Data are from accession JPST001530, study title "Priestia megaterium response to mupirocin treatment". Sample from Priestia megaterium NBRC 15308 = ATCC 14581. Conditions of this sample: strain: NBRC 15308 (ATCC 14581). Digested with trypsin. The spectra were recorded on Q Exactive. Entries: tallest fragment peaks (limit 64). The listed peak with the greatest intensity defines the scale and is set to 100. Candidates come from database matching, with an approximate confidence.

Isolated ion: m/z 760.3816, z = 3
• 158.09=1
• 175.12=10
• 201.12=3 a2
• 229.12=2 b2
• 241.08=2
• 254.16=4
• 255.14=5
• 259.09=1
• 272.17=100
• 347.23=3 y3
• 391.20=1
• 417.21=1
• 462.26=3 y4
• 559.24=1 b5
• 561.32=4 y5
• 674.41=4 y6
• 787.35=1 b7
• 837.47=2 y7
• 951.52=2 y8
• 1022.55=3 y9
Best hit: VETDNLDIEEVANYIVDSLK, 0.99
Mods: none | Molecular formula: C99H159N23O38 | Calculated mass: 2278.1216 Da | Error: +0.6 ppm | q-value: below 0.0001 | Protein: Shikimate kinase (aroK, A0A0B6AKD1) | Species: Priestia megaterium | Residues the ladder does not order: V1-E2, T3-N5, L6-D7, I8-V11, S18-K20